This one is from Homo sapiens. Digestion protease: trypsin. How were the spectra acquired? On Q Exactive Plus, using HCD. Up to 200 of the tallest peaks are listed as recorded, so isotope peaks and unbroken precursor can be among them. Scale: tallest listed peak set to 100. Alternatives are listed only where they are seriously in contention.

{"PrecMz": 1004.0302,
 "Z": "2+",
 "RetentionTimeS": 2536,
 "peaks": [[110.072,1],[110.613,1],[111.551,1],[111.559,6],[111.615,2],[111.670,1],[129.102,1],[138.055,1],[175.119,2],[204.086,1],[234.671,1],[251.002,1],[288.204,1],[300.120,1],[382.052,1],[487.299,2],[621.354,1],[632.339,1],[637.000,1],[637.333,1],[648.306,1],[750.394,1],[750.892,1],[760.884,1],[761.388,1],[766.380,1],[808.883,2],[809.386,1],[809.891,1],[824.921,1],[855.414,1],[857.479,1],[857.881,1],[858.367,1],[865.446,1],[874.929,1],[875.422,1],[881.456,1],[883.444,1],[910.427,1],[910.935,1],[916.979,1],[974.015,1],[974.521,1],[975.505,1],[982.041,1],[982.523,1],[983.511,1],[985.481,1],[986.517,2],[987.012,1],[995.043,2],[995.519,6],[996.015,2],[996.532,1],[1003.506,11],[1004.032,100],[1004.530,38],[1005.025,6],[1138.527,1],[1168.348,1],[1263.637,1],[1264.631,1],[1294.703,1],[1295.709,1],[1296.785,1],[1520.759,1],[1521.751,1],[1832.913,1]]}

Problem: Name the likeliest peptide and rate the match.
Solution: KIHEEEVRELQEQLAR, 0.99

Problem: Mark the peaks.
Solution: 1004.032 -> precursor^2, 1004.530 -> precursor^2 M+1, 1005.025 -> precursor^2 M+2, 995.519 -> precursor-NH3^2, 175.119 -> y1, 487.299 -> y4, 986.517 -> y8, 995.043 -> precursor-H2O^2, 996.015 -> precursor-NH3^2 M+1, 1520.759 -> b12, 750.394 -> y12^2, 766.380 -> b6, 760.884 -> b12^2, 761.388 -> b12^2 M+1, 883.444 -> y14^2, 874.929 -> y14-NH3^2, 621.354 -> y10^2, 857.479 -> y7, 1521.751 -> b12 M+1, 824.921 -> b13^2, 750.892 -> y12^2 M+1, 881.456 -> b14^2, 916.979 -> b15^2, 632.339 -> b10^2, 110.072 -> imm(H), 637.333 -> b5, 865.446 -> b7

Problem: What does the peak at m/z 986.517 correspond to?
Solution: What appears at m/z 986.517 is y8, namely the last 8 residues (ELQEQLAR), charge 1+.